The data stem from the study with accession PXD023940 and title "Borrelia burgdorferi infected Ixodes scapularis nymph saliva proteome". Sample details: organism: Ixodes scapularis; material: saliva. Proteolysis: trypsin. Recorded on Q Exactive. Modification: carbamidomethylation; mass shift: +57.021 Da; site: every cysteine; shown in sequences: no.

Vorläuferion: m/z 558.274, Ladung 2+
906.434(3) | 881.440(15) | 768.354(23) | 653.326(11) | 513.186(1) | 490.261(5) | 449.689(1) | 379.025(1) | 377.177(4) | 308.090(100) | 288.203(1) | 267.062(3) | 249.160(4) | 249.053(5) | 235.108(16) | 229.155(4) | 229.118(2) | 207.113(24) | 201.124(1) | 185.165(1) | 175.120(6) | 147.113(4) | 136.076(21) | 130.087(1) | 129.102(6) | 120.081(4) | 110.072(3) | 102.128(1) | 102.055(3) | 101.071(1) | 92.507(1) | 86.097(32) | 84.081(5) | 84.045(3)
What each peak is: 175.120 -> y1; 377.177 -> y3; 490.261 -> y4; 653.326 -> y5; 768.354 -> y6; 881.440 -> y7; 235.108 -> b2; 207.113 -> a2; 201.124 -> internal LS; 229.118 -> internal ID; 86.097 -> immonium L/I; 136.076 -> immonium Y
Top hit: AYIDYLSDR, probability 0.98
Modifications: none | Formula: C50H74N12O17 | Theoretical neutral mass: 1114.5295 Da | Explained intensity: 50% | Cleavages seen: 6 of 8 | Order taken from the database: A1-Y2, S7-D8